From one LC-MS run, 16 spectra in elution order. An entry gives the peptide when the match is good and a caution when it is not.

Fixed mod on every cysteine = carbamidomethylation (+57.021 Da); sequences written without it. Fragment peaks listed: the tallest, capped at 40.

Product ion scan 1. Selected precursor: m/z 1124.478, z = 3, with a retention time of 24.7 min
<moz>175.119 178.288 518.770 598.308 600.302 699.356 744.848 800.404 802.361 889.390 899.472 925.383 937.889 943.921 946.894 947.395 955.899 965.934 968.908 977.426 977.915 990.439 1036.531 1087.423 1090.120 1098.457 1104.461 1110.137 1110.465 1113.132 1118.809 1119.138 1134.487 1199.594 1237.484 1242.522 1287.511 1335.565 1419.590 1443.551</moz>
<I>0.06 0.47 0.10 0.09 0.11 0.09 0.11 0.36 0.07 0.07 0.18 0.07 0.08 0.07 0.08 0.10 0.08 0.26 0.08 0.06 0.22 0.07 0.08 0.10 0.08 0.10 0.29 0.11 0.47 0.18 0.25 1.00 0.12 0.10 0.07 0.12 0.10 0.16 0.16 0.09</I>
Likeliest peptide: MAEENKWTDNAEPTEDSSDYHVTTSQHAR + a sodium ion in place of a proton (+21.982 Da) (site open)
Confidence in the match: uncertain
Next best: nothing close
Precursor neutral mass: 3370.412 Da
Matched peaks: {"y1": 175.119, "y9++": 518.770, "y5": 598.308, "y10++": 600.302, "y6": 699.356, "y13++": 744.848, "y7": 800.404, "y14++": 802.361, "b7": 889.390, "y8": 899.472, "y17++": 965.934, "b8": 990.439, "y9": 1036.531, "precursor-NH3+++": 1118.809, "y10": 1199.594}

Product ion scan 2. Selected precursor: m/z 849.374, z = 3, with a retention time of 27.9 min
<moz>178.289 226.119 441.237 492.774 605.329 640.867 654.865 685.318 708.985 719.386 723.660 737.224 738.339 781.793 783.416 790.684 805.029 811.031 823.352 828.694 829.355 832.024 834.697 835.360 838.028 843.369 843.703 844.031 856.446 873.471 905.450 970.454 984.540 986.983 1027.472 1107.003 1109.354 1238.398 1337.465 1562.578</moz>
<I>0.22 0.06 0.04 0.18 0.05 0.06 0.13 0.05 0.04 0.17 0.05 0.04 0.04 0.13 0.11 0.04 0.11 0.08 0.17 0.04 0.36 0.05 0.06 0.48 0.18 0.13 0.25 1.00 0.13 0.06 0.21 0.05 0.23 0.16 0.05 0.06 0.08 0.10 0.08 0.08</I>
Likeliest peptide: RFHTLSGGKPQVEGAEDYTDSDD plus a sodium ion in place of a proton (+21.982 Da), site not determined
Confidence in the match: uncertain
Next best: nothing close
Precursor neutral mass: 2545.100 Da
Matched peaks: {"b3": 441.237, "b9++": 492.774, "b11++": 605.329, "b12++": 654.865, "b13++": 719.386, "y6": 737.224, "b15++": 783.416, "precursor-H2O+++": 843.369, "precursor-NH3+++": 843.703, "b8": 856.446, "b17++": 905.450, "b9": 984.540, "b18++": 986.983, "y10": 1109.354, "y11": 1238.398, "y12": 1337.465, "y14": 1562.578}

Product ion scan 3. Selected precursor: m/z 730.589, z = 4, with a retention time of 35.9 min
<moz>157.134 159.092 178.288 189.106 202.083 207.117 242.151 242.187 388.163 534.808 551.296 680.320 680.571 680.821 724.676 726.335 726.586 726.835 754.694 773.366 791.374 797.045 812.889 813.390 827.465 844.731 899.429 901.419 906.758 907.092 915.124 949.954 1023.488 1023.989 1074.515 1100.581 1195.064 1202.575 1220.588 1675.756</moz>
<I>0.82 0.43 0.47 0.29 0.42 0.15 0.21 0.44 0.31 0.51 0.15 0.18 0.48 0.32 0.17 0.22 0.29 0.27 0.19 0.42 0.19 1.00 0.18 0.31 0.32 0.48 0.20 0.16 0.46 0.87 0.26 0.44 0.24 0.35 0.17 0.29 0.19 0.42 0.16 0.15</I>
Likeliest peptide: SNWE(me)AGNTFTCSVLHEGLHNHHTEK
Confidence in the match: uncertain
Next best: nothing close
Precursor neutral mass: 2918.327 Da
Matched peaks: {"imm. W": 159.092, "y3++": 189.106, "b2": 202.083, "b3": 388.163, "y23++++": 680.320, "y23++++ M+1": 680.571, "y23++++ M+2": 680.821, "precursor-NH3++++": 726.335, "precursor-NH3++++ M+1": 726.586, "precursor-NH3++++ M+2": 726.835, "y20+++": 773.366, "y21+++": 797.045, "y22+++": 844.731, "y15++": 899.429, "y23+++": 906.758, "y23+++ M+1": 907.092, "y16++": 949.954, "y17++": 1023.488, "y17++ M+1": 1023.989, "y21++": 1195.064}

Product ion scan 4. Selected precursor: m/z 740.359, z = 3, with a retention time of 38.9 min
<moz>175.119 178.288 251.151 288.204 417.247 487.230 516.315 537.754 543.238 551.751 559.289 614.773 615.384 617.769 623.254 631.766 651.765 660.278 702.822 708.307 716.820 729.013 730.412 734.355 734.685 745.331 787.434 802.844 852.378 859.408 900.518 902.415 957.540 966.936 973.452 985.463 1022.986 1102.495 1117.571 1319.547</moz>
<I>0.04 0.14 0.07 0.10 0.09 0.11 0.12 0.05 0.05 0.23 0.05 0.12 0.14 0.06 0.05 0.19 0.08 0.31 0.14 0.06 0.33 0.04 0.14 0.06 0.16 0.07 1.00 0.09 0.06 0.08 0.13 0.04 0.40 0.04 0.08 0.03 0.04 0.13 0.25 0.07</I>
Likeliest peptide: LHVHDE(me)NNECGIGDVVEIR
Confidence in the match: uncertain
Next best: LHVHD(me)ENNECGIGDVVEIR, outside chance
The peaks do not settle the modification site.
Protein match: Small ribosomal subunit protein uS17 (rpsQ, P0AG65)
Precursor neutral mass: 2218.055 Da
Matched peaks for the first candidate: {"y1": 175.119, "b2": 251.151, "y2": 288.204, "y3": 417.247, "b8++": 487.230, "y4": 516.315, "b9-NH3++": 543.238, "b9++": 551.751, "y10++": 559.289, "y5": 615.384, "b10-NH3++": 623.254, "b10++": 631.766, "b11-NH3++": 651.765, "b11++": 660.278, "b12-NH3++": 708.307, "b12++": 716.820, "y6": 730.412, "precursor-H2O+++": 734.355, "precursor-NH3+++": 734.685, "b13++": 745.331, "y7": 787.434, "b14++": 802.844, "b15++": 852.378, "b7": 859.408, "y8": 900.518, "y9": 957.540, "b8": 973.452, "b18++": 1022.986, "b9": 1102.495, "y10": 1117.571, "b11": 1319.547}

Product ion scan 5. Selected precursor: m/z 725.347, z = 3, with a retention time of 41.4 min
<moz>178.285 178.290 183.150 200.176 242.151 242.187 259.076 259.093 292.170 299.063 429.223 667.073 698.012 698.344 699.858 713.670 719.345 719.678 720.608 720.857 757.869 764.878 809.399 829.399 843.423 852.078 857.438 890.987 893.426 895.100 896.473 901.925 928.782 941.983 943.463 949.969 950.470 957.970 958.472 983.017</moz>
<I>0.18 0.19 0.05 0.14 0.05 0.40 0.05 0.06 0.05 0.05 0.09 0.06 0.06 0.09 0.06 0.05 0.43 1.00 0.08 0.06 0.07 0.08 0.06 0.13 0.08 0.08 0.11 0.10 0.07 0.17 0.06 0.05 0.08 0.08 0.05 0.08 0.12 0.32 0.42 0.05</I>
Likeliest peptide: no confident match
Precursor neutral mass: 2173.019 Da

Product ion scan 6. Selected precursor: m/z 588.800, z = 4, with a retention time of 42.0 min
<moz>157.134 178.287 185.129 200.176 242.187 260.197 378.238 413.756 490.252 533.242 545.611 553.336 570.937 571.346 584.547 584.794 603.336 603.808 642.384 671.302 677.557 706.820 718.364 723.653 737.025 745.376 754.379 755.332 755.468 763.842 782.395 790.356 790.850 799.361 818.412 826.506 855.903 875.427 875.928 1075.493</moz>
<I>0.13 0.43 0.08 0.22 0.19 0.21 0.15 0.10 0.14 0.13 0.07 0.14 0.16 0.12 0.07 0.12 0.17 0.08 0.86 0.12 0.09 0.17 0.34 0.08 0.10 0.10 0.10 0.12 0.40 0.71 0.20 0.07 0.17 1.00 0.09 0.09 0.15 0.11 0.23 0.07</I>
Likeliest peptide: KVLE(me)SAIANAEHNDGADIDDLK
Confidence in the match: uncertain
Next best: K(me)VLESAIANAEHNDGADIDDLK, uncertain
The peaks do not settle the modification site.
Protein match: Large ribosomal subunit protein uL22 (rplV, P61177)
Precursor neutral mass: 2351.171 Da
Matched peaks for the first candidate: {"AI-CO internal": 157.134, "AI internal": 185.129, "a2": 200.176, "y2-H2O": 242.187, "y2": 260.197, "b7++": 378.238, "b8++": 413.756, "y4": 490.252, "y15+++": 533.242, "b16+++": 545.611, "b5-H2O": 553.336, "y16+++": 570.937, "b5": 571.346, "precursor-NH3++++": 584.547, "precursor-NH3++++ M+1": 584.794, "y5": 603.336, "b6": 642.384, "y12++": 671.302, "y13++": 706.820, "y6": 718.364, "b14-NH3++": 745.376, "y14-NH3++": 755.332, "b7": 755.468, "y14++": 763.842, "b15++": 782.395, "y15-H2O++": 790.356, "y15-NH3++": 790.850, "y15++": 799.361, "b8": 826.506, "y16++": 855.903, "b17++": 875.427, "b17++ M+1": 875.928, "y10": 1075.493}

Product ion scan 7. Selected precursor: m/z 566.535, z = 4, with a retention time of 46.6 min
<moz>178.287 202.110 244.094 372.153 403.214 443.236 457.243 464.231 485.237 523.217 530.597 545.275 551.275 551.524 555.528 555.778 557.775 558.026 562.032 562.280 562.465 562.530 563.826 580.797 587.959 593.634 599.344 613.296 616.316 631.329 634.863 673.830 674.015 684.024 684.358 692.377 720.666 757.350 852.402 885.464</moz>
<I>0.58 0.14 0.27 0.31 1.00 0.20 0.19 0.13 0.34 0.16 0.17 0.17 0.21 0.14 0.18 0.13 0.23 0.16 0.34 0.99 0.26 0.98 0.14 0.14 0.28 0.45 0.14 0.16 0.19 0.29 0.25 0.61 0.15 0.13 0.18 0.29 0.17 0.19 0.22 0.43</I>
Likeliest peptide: AGDQIQSGVDAAIKPGNTLPMR plus an aluminium ion in place of three protons (+23.958 Da), site not determined
Confidence in the match: uncertain
Next best: nothing close
Precursor neutral mass: 2262.111 Da
Matched peaks: {"y3++": 202.110, "b3": 244.094, "b4": 372.153, "y3": 403.214, "y8++": 443.236, "a5": 457.243, "b5": 485.237, "precursor-H2O++++": 562.032, "precursor-NH3++++": 562.280, "precursor-NH3++++ M+1": 562.530, "y10++": 563.826, "y17+++": 593.634, "y11++": 599.344, "b6": 613.296, "y18+++": 631.329, "y12++": 634.863, "y19+++": 674.015, "b8": 757.350, "y8": 885.464}

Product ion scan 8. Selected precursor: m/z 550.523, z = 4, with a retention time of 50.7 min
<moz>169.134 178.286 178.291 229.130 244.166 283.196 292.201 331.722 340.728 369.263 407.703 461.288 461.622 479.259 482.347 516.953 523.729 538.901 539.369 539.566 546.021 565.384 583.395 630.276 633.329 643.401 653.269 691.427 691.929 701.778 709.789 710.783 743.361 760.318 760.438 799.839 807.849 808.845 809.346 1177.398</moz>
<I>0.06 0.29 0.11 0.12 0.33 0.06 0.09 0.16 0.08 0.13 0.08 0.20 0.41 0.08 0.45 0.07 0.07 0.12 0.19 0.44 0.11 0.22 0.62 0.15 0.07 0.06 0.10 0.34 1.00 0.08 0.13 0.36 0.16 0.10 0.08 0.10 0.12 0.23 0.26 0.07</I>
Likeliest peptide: RLVITPVDGSDPYEEM(ox)IPK and an aluminium ion in place of three protons (+23.958 Da), position not fixed by the fragments
Confidence in the match: probable
Next best: nothing close
Protein match: DNA-directed RNA polymerase subunit beta' (rpoC, P0A8T8)
Precursor neutral mass: 2198.063 Da
Matched peaks: {"y2": 244.166, "b5-H2O++": 283.196, "b5++": 292.201, "b6-H2O++": 331.722, "b6++": 340.728, "b3": 369.263, "b4": 482.347, "y8++": 523.729, "precursor-H2O++++": 546.021, "b5-H2O": 565.384, "b5": 583.395, "y5": 633.329, "y11++": 653.269, "y12-H2O++": 701.778, "y12++": 710.783, "y13++": 760.318, "y14-H2O++": 799.839, "y14++": 808.845, "y14++ M+1": 809.346}

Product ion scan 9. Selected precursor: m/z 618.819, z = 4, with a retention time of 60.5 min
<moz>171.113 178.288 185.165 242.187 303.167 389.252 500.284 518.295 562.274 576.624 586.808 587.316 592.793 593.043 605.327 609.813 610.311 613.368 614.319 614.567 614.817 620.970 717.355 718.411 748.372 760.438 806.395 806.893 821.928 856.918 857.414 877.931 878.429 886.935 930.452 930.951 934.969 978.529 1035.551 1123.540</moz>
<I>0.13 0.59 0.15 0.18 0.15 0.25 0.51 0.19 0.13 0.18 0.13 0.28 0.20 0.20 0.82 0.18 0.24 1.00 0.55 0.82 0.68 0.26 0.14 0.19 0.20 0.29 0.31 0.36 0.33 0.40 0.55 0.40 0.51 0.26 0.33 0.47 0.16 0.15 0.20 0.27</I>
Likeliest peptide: RIETLFTNDLD(-h2o)HGPYISETLR
Confidence in the match: uncertain
Next best: RIETLFTND(-h2o)LDHGPYISETLR, uncertain; RIETLFT(-h2o)NDLDHGPYISETLR, outside chance
The peaks do not settle the modification site.
Protein match: DNA-directed RNA polymerase subunit beta (rpoB, P0A8V4)
Precursor neutral mass: 2471.247 Da
Matched peaks for the first candidate: {"y5++": 303.167, "y3": 389.252, "b4": 500.284, "y4": 518.295, "y10++": 586.808, "y5-H2O": 587.316, "y5": 605.327, "b5": 613.368, "precursor-H2O++++": 614.319, "precursor-NH3++++": 614.567, "precursor-NH3++++ M+1": 614.817, "y6": 718.411, "b6": 760.438, "y14++": 806.395, "y14++ M+1": 806.893, "y15++": 856.918, "y15++ M+1": 857.414, "b15++": 877.931, "b15++ M+1": 878.429, "y16++": 930.452, "y16++ M+1": 930.951, "y8": 978.529, "y9": 1035.551}

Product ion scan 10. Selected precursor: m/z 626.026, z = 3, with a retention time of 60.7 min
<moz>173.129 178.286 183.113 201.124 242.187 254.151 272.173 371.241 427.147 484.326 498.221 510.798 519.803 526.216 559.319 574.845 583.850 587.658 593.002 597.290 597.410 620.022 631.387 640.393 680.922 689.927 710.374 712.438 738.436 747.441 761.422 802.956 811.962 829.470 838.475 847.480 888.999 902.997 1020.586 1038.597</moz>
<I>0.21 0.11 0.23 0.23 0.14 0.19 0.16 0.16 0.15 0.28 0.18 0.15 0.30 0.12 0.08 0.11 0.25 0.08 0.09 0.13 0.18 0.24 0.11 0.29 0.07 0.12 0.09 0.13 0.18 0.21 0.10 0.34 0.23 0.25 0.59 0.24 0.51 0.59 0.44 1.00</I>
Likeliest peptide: VT(-h2o)AEDVLKPGTADILVPR
Confidence in the match: uncertain
Next best: VTAED(-h2o)VLKPGTADILVPR, outside chance; VTAE(-h2o)DVLKPGTADILVPR, outside chance; VTAEDVLKPGT(-h2o)ADILVPR, outside chance
The peaks do not settle the modification site.
Protein match: DNA-directed RNA polymerase subunit beta' (rpoC, P0A8T8)
Precursor neutral mass: 1875.056 Da
Matched peaks for the first candidate: {"b2": 183.113, "LK internal": 242.187, "b3": 254.151, "y2": 272.173, "y3": 371.241, "y4": 484.326, "b5": 498.221, "y10-H2O++": 510.798, "y10++": 519.803, "y11-H2O++": 574.845, "y11++": 583.850, "y17+++": 593.002, "b6": 597.290, "y5": 597.410, "precursor-H2O+++": 620.022, "y12-H2O++": 631.387, "y12++": 640.393, "y13-H2O++": 680.922, "y13++": 689.927, "b7": 710.374, "y6": 712.438, "y14-H2O++": 738.436, "y14++": 747.441, "b16++": 802.956, "y15++": 811.962, "b8": 838.475, "y16++": 847.480, "y17++": 888.999, "y10-H2O": 1020.586, "y10": 1038.597}

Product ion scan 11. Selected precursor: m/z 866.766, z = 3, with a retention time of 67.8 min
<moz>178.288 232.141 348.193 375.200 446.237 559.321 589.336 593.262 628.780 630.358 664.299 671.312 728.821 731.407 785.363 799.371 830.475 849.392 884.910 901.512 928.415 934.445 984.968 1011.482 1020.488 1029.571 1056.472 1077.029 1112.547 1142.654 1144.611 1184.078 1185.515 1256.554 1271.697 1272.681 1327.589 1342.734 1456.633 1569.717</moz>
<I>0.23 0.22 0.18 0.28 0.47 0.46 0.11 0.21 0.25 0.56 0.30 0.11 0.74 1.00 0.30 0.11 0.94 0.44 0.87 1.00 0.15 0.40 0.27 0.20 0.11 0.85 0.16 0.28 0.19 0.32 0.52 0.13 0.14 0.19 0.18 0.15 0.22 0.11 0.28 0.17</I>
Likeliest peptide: ERQEQQEQEAAELQAVTAIAE(me)GR
Confidence in the match: probable
Next best: nothing close
Calculated monoisotopic mass: 2597.2681 Da
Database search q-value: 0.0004
Protein match: DNA-directed RNA polymerase subunit omega (rpoZ, P0A802)
Precursor neutral mass: 2597.276 Da
Matched peaks: {"y2": 232.141, "y3": 375.200, "y4": 446.237, "y5": 559.321, "b9++": 593.262, "b10++": 628.780, "y6": 630.358, "b11++": 664.299, "b5": 671.312, "b12++": 728.821, "y7": 731.407, "b13++": 785.363, "b6": 799.371, "y8": 830.475, "b14++": 849.392, "b15++": 884.910, "y9": 901.512, "b7": 928.415, "b16++": 934.445, "b17++": 984.968, "b18-H2O++": 1011.482, "b18++": 1020.488, "y10": 1029.571, "b8": 1056.472, "b19++": 1077.029, "b20++": 1112.547, "y11": 1142.654, "b21++": 1184.078, "b9": 1185.515, "b10": 1256.554, "y12": 1271.697, "b11": 1327.589, "y13": 1342.734, "b12": 1456.633, "b13": 1569.717}

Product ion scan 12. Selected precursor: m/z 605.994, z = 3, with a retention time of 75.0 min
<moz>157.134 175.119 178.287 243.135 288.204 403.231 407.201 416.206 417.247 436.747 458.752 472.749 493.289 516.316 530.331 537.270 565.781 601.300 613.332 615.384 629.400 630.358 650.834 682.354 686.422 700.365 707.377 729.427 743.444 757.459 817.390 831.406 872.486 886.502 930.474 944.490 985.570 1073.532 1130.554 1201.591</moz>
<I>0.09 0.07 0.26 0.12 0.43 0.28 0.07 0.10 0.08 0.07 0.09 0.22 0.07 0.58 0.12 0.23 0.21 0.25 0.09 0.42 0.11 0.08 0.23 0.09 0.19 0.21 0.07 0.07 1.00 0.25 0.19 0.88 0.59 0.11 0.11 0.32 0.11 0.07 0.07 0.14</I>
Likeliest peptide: ERAE(me)ISMLEGAVLDIR
Confidence in the match: outside chance
Next best: E(me)RAEISMLEGAVLDIR, outside chance; ER(me)AEISMLEGAVLDIR, outside chance
The peaks do not settle the modification site.
Protein match: Glutathione S-transferase class-mu 26 kDa isozyme (P08515)
Precursor neutral mass: 1814.960 Da
Matched peaks for the first candidate: {"y1": 175.119, "LE internal": 243.135, "y2": 288.204, "y3": 403.231, "b7-H2O++": 407.201, "b7++": 416.206, "y8++": 436.747, "b8++": 472.749, "y9++": 493.289, "y4": 516.316, "b9++": 537.270, "b10++": 565.781, "b11++": 601.300, "b5": 613.332, "y5": 615.384, "b12++": 650.834, "b6-H2O": 682.354, "y6": 686.422, "b6": 700.365, "b13++": 707.377, "y7": 743.444, "b7": 831.406, "y8": 872.486, "b8": 944.490, "y9": 985.570, "b9": 1073.532, "b10": 1130.554, "b11": 1201.591}

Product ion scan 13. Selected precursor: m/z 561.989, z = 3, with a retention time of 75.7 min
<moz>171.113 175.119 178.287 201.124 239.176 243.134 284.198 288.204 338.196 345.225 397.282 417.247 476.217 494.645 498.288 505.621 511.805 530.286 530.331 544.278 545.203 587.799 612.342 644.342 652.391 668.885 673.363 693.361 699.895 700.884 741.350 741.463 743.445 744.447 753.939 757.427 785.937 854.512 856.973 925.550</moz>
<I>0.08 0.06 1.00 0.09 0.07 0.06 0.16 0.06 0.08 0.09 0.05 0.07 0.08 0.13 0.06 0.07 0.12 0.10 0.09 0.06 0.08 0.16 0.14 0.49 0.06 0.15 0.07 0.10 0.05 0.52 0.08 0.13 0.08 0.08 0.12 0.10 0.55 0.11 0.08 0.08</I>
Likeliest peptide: IGLLLDM(ox)PLR(me)DIER
Confidence in the match: uncertain
Next best: IGLLLDM(ox)PLRD(me)IER, outside chance; IGLLLDM(ox)PLRDIE(me)R, outside chance
The peaks do not settle the modification site.
Protein match: DNA-directed RNA polymerase subunit beta' (rpoC, P0A8T8)
Precursor neutral mass: 1682.945 Da
Matched peaks for the first candidate: {"b2": 171.113, "y1": 175.119, "IE internal": 243.134, "b3": 284.198, "b4": 397.282, "y3": 417.247, "y8-CH4SO++": 498.288, "y8++": 530.286, "y9++": 587.799, "y10-CH4SO++": 612.342, "y10++": 644.342, "y11-CH4SO++": 668.885, "y11++": 700.884, "y13-CH4SO++": 753.939, "y12++": 757.427, "y13++": 785.937}

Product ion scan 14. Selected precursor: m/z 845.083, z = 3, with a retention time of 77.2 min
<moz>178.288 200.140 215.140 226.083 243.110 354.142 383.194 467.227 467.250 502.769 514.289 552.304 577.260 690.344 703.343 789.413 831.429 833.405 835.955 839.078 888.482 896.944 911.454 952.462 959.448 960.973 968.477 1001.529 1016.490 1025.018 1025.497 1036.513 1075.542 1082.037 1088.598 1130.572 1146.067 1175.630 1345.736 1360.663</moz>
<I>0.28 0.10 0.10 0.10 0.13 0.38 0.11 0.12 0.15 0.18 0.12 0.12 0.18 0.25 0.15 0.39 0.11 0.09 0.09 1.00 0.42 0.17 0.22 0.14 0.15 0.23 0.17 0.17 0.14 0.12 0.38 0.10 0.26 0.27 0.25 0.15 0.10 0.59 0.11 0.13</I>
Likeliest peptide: QNQLEQLAEQYDELKHEFE(me)K
Confidence in the match: outside chance
Next best: QNQLEQLAEQYDELKHE(me)FEK, outside chance
The peaks do not settle the modification site.
Precursor neutral mass: 2532.227 Da
Matched peaks for the first candidate: {"b2-NH3": 226.083, "b2": 243.110, "b3-NH3": 354.142, "b4-NH3": 467.227, "y5": 703.343, "precursor-H2O+++": 839.078, "y14++": 896.944, "y15-NH3++": 952.462, "y15++": 960.973, "y16-H2O++": 1016.490, "y16++": 1025.497, "b9-H2O": 1036.513, "y17++": 1082.037, "y18++": 1146.067}

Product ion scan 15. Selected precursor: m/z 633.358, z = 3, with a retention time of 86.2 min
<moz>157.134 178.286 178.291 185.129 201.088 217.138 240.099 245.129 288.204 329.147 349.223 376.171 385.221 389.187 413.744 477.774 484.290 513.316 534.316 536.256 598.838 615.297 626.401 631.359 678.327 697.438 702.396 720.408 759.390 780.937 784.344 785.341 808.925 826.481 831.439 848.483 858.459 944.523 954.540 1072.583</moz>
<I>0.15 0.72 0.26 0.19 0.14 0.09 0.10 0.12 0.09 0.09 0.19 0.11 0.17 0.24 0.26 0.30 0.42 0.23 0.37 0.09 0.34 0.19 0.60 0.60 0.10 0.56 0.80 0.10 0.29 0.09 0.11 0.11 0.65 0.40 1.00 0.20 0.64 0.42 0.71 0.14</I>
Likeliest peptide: RAATILAEQLEAFVD(-h2o)LR
Confidence in the match: probable
Next best: nothing close
Calculated monoisotopic mass: 1897.0421 Da
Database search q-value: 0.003
Protein match: DNA-directed RNA polymerase subunit alpha (rpoA, P0A7Z6)
Precursor neutral mass: 1897.052 Da
Matched peaks: {"LA-CO internal": 157.134, "LA internal": 185.129, "AE internal": 201.088, "y2": 288.204, "AEQ internal": 329.147, "b7++": 349.223, "y3": 385.221, "b8++": 413.744, "b9++": 477.774, "y4": 484.290, "b5": 513.316, "b10++": 534.316, "b11++": 598.838, "b6": 626.401, "y5": 631.359, "b7": 697.438, "y6": 702.396, "b8": 826.481, "y7": 831.439, "y8": 944.523, "b9": 954.540, "y9": 1072.583}

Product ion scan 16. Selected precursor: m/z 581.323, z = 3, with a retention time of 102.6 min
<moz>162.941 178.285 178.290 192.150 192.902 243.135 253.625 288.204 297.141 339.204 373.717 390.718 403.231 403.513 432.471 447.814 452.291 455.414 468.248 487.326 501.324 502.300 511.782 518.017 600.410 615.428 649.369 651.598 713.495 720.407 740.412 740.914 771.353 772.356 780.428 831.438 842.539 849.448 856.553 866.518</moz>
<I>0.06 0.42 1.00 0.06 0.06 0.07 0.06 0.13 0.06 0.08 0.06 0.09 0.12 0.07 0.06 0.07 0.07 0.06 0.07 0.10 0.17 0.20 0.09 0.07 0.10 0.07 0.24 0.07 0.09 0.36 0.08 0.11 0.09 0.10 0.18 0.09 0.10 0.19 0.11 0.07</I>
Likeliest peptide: AAT(-h2o)ILAEQLEAFVDLR
Confidence in the match: favoured
Next best: AATILAE(-h2o)QLEAFVDLR, outside chance
The peaks do not settle the modification site.
Protein match: DNA-directed RNA polymerase subunit alpha (rpoA, P0A7Z6)
Precursor neutral mass: 1740.947 Da
Matched peaks for the first candidate: {"y2": 288.204, "b4": 339.204, "y3": 403.231, "b5": 452.291, "y4": 502.300, "y5": 649.369, "y6": 720.407, "b8": 780.428, "y7-H2O": 831.438, "y7": 849.448}

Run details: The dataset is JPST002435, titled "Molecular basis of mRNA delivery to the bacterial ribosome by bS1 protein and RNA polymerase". The sample originates from Escherichia coli. The sample: fraction: peptide SEC fraction 8. Proteolysis was carried out with trypsin. Fragment spectra were generated by HCD and measured on Orbitrap Fusion Lumos.